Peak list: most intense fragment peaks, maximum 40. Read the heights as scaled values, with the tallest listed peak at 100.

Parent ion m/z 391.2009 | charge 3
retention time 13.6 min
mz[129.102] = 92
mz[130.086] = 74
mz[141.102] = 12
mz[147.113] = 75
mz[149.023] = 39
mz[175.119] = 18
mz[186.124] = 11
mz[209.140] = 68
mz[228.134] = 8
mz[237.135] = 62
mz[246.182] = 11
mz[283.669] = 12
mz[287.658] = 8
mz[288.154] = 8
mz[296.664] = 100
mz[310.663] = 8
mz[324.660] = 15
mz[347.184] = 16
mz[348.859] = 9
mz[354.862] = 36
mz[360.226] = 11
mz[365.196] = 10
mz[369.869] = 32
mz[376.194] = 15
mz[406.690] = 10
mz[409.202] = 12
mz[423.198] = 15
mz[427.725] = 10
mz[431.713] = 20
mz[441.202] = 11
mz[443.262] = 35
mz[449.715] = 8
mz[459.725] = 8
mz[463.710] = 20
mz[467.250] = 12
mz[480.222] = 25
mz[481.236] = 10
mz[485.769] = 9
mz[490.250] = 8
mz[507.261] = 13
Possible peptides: {"HVQDK(+57.02)M(+15.99)NVK": 0.90}
PTMs: carbamidomethylation on K5 and oxidation on M6
Chemical formula: C48H82N16O16S
Calculated monoisotopic mass: 1170.5815 Da
Share of listed intensity explained: 60%
Bond coverage: 7 of 8
Protein: Egg-specific protein (693022, Q17219)
Precursor neutral mass: 1170.581 Da
Order not fixed by the main ion series: H1-V2
Peaks accounted for: 129.102 (y1-H2O) | 130.086 (y1-NH3) | 147.113 (y1) | 209.140 (a2) | 228.134 (int(VQ)) | 237.135 (b2) | 246.182 (y2) | 324.660 (b5-NH3²⁺) | 347.184 (b3-H2O) | 360.226 (y3) | 365.196 (b3) | 369.869 (p-CH4SO³⁺) | 406.690 (b6²⁺) | 443.262 (y4-CH4SO) | 459.725 (y7-NH3²⁺) | 463.710 (b7²⁺) | 480.222 (b4) | 507.261 (y4)

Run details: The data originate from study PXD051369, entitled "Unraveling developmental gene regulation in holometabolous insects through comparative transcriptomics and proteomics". The sample was obtained from Bombyx mori. Recorded for this sample: material: whole animal; time: egg, freshly laid (white); stage: egg. Enzyme used for proteolysis: trypsin. Mass spectrometer: Orbitrap Exploris 480. Fragmentation method: HCD.